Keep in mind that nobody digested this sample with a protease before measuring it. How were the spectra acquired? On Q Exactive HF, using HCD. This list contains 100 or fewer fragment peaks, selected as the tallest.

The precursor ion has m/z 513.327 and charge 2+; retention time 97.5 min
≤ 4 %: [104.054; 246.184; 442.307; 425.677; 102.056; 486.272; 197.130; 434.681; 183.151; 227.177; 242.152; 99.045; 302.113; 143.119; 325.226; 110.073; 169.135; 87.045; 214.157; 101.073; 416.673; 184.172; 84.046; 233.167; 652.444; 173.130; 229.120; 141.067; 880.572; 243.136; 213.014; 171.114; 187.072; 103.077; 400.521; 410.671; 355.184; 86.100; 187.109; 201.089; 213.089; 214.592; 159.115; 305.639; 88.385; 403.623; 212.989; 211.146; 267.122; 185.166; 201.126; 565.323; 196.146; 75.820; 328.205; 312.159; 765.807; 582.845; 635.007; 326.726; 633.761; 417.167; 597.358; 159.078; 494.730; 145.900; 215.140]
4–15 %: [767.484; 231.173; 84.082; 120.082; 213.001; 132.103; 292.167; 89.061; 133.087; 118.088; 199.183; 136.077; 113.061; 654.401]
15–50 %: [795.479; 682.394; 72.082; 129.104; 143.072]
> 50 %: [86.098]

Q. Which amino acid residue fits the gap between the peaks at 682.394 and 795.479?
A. Taking the difference yields 113.085, in agreement with leucine or isoleucine (L/I), residue mass 113.084.

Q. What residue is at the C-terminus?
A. Valine (V).

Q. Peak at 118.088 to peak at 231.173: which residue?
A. With a residue mass of 113.084, leucine or isoleucine (L/I) matches the gap of 113.085.

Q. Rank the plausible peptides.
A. RESLPVIIV
Conf.: 0.99

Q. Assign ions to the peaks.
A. 72.082 [immonium V], 84.046 [immonium E-H2O], 86.098 [immonium L/I], 102.056 [immonium E], 118.088 [y1], 169.135 [int. PV-CO], 173.130 [int. SL-CO], 183.151 [int. LP-CO], 197.130 [int. PV], 199.183 [int. II-CO], 201.126 [int. SL], 211.146 [int. LP], 227.177 [int. II], 231.173 [y2], 292.167 [b5++], 486.272 [b4], 654.401 [a6], 682.394 [b6], 767.484 [a7], 795.479 [b7]

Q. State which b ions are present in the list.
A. b4, b5, b6 and b7.

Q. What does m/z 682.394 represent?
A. m/z 682.394 = b6; the first 6 residues (RESLPV), charge 1+.